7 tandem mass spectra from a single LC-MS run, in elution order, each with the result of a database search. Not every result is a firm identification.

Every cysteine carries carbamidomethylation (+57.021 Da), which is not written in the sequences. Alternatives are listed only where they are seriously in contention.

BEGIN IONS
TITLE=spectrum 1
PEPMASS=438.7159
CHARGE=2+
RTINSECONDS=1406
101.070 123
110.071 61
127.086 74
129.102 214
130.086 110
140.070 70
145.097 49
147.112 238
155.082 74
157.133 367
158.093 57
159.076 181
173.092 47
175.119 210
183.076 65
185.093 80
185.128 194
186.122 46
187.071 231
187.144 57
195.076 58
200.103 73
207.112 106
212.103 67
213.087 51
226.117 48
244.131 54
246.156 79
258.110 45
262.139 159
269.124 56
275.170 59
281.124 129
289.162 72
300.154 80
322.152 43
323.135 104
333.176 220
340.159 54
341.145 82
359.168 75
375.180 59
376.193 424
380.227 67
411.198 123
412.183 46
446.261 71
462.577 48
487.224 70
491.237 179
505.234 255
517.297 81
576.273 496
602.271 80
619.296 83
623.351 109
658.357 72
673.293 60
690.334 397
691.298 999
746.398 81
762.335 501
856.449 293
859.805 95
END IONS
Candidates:
* LADWENK picked at isotope +1 [90%]
Assignments:
129.102  y1-H2O
130.086  y1-NH3
147.112  y1
157.133  a2
185.128  b2
244.131  y2-NH3
300.154  b3
576.273  y4
673.293  y5-H2O
691.298  y5
762.335  y6

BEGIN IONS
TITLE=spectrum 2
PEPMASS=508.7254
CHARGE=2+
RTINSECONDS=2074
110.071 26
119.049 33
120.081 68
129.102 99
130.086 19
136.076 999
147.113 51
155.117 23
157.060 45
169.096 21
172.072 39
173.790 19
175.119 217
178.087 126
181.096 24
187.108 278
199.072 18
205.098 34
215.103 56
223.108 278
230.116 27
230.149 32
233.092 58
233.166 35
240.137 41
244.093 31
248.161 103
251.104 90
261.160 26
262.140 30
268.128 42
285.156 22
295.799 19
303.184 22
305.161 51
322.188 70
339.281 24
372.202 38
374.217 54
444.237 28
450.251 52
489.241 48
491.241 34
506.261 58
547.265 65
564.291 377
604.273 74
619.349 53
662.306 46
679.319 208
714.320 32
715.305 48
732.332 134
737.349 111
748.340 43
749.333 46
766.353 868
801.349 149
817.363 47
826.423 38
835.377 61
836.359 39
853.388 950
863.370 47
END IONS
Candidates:
* YSSDNQFR [99%]
Assignments:
120.081  immonium F
136.076  immonium Y
175.119  y1
223.108  a2
233.092  b2-H2O
251.104  b2
305.161  y2-NH3
322.188  y2
450.251  y3
547.265  y4-NH3
564.291  y4
679.319  y5
748.340  y6-H2O
766.353  y6
835.377  y7-H2O
836.359  y7-NH3
853.388  y7

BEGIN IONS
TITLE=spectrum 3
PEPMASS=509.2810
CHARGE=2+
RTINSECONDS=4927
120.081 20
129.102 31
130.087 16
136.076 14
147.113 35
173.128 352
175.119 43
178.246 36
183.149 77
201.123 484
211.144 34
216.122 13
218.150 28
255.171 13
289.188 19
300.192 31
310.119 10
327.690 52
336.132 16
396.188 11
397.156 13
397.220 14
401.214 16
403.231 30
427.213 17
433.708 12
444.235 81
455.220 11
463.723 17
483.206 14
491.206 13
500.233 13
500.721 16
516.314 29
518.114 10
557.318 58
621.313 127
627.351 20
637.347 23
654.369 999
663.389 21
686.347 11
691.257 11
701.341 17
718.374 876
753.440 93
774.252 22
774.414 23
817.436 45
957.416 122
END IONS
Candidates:
* SLVPLWM[+15.9949]R [40%]
* SLVPLW[+15.9949]MR [10%]
* other [50%]
Same sequence; the site is what is uncertain.
Assignments, assuming the first:
173.128  a2
175.119  y1
183.149  int. PL-CO
201.123  b2
211.144  int. PL
300.192  b3
397.220  int. PLW
444.235  y3-CH4SO
491.206  y3-NH3
557.318  y4-CH4SO
621.313  y4
654.369  y5-CH4SO
701.341  y5-NH3
718.374  y5
753.440  y6-CH4SO
817.436  y6

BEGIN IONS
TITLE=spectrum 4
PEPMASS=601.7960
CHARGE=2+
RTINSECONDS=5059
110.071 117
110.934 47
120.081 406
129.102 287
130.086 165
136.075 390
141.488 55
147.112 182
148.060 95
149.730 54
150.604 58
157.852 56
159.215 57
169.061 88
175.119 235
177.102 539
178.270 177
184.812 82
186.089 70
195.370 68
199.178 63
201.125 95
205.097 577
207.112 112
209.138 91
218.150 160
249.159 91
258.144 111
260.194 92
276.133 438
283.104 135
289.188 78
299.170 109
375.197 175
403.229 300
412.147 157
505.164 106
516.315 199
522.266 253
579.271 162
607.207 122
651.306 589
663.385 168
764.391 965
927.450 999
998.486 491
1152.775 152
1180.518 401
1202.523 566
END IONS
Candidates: no peptide assigned

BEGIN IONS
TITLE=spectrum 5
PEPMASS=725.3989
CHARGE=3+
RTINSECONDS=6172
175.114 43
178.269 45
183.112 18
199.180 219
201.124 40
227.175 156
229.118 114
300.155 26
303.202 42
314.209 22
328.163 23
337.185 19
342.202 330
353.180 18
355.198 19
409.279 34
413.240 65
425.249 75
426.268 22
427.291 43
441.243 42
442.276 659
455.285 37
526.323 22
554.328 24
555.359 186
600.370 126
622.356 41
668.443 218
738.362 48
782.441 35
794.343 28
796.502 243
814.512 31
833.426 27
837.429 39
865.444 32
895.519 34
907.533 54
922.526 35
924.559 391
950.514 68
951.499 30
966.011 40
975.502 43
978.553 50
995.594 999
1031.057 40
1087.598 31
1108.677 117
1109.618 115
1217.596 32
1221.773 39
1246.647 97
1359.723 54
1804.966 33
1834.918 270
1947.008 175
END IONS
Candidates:
* LLISSSDVIHSWTIPSIGVK with a sodium ion in place of a proton (+21.982 Da) (unlocalised) [90%]
Assignments:
199.180  a2
227.175  b2
303.202  y3
314.209  int. LIS
355.198  int. PSIG
409.279  b4-H2O
427.291  b4
600.370  y6
738.362  b7
837.429  b8
865.444  y16-H2O++
922.526  a9
950.514  b9
1031.057  y19++
1087.598  parent++
1834.918  y17

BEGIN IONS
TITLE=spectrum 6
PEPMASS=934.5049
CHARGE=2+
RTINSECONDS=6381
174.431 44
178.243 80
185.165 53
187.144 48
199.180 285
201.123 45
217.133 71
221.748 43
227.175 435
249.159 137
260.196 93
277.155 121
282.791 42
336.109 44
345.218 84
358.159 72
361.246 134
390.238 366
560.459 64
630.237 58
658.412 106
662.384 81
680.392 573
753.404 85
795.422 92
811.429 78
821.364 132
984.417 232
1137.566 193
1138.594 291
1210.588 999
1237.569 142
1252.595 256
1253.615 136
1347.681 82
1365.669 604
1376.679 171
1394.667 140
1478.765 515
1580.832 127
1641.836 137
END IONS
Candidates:
* LLYLLDEVNDPSITLK plus a sodium ion in place of a proton (+21.982 Da), site not determined [90%]
Assignments:
199.180  a2
201.123  int. SI
227.175  b2
249.159  int. LY-CO
260.196  y2
277.155  int. LY
358.159  int. LDE
361.246  y3
390.238  b3
658.412  y6
795.422  y7
1137.566  y10
1210.588  b10
1252.595  y11
1347.681  y12-H2O
1365.669  y12
1376.679  b12-H2O
1394.667  b12
1478.765  y13
1641.836  y14

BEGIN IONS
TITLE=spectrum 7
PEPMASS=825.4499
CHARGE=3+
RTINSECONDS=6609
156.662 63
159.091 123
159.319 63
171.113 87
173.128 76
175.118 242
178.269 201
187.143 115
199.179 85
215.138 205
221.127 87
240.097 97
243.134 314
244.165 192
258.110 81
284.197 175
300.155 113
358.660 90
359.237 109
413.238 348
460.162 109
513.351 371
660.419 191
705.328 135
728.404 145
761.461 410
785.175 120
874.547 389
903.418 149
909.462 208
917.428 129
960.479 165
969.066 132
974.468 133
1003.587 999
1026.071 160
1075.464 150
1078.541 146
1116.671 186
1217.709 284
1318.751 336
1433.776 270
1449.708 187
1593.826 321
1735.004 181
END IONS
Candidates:
* GILLGM[+15.9949]QTCDHILEITFPIKR picked at isotope +3 [80%]
* GILLGMQTCDH[+15.9949]ILEITFPIKR picked at isotope +3 [10%]
Same sequence; the site is what is uncertain.
Assignments, assuming the first:
171.113  b2
175.118  y1
284.197  b3
513.351  y4
660.419  y5
761.461  y6
874.547  y7
1003.587  y8
1116.671  y9

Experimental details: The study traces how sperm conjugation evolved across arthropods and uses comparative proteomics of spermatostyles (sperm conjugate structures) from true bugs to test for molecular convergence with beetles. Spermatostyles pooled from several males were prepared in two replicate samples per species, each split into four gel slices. Spermatostyles microdissected from seminal vesicles, sperm removed, solubilised in Laemmli buffer, separated by SDS-PAGE into 4 slices, in-gel trypsin digestion; nanoLC C18 90 min gradient on Orbitrap Fusion Lumos, data-dependent top-20 CID MS/MS. Conditions of this sample: organism: Lepyronia quadrangularis; material: spermatostyles (pooled from several males); extract: SDS-PAGE gel slice, in-gel tryptic digest; fraction: gel slice 4. Protease used: trypsin. Instrument: Orbitrap Fusion Lumos.